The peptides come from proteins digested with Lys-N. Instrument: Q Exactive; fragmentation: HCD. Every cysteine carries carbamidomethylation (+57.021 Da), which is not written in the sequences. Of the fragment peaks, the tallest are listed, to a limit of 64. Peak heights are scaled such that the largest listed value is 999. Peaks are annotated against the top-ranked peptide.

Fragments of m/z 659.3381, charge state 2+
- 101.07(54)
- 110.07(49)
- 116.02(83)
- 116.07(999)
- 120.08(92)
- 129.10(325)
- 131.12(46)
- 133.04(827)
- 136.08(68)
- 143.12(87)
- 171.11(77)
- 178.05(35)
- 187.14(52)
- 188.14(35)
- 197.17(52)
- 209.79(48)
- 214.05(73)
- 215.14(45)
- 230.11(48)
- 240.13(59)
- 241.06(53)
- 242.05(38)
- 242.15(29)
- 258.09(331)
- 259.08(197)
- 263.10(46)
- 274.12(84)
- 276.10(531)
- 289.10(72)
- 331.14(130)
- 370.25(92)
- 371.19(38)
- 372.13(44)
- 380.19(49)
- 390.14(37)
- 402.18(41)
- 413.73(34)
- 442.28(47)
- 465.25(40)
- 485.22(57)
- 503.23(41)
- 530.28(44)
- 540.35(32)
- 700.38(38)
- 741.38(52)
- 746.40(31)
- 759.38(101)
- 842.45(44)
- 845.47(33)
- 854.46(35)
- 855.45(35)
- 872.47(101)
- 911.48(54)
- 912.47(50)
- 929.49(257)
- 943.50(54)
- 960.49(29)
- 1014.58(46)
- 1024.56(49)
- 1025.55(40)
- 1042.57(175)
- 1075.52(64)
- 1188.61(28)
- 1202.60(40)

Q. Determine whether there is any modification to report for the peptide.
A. The answer is no.

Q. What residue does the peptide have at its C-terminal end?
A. Proline, symbol P.

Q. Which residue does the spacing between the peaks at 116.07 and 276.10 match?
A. The separation is 160.03, consistent with cysteine (C) with carbamidomethylation at residue mass 160.03.

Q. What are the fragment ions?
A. y1 116.07, y2 276.10, b3 370.25, b4 530.28, b6 759.38, b6++ 380.19, b7 872.47, b8 929.49, b8++ 465.25, b9 1042.57, b10 1202.60, y2-H2O 258.09, b2-NH3 240.13, b6-H2O++ 371.19, b7-H2O 854.46, b7-NH3 855.45, b8-H2O 911.48, b8-NH3 912.47, b9-H2O 1024.56, b9-NH3 1025.55, a9 1014.58, int. IG-CO 143.12, int. IG 171.11, int. TI-CO 187.14, int. TI 215.14, int. QT 230.11, int. QI 242.15, int. IC 274.12, int. CQ 289.10, int. GLC 331.14, int. CQT-H2O 372.13, int. CQT 390.14, int. QIC 402.18, int. ICQT 503.23, immonium Q 101.07, immonium C(cam) 133.04

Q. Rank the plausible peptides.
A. KQICQTIGLCP
Chance of being right: 0.99
Alternative assignments: n/a

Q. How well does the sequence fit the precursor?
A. The computed m/z is 659.3363; the error is therefore +2.7 ppm.

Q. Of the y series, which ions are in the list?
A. y1 and y2.

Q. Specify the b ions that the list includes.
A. b3, b4, b6, b7, b8, b9 and b10.

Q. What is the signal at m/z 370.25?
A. For m/z 370.25, the assignment is b3: the first 3 residues (KQI), charge 1+.